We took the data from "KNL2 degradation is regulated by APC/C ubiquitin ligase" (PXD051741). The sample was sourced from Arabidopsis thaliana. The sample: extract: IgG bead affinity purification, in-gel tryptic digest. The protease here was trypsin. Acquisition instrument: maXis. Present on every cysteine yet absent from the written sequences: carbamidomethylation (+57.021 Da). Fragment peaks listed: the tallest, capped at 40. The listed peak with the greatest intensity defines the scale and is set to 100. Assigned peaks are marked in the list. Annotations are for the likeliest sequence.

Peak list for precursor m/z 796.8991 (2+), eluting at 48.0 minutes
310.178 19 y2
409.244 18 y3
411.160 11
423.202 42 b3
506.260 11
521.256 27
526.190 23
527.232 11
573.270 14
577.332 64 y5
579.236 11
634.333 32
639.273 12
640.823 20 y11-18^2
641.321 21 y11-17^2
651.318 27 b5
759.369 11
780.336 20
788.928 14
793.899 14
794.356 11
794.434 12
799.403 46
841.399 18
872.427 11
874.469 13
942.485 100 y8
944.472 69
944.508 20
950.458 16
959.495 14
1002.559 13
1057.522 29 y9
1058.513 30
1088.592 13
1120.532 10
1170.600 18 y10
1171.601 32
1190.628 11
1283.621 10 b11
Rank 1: FFQLDPMHPAVYK (confidence 99%)
PTMs: none
Elemental formula: C77H109N17O18S
Theoretical neutral mass: 1591.7857 Da
Mass error: -1.3 ppm
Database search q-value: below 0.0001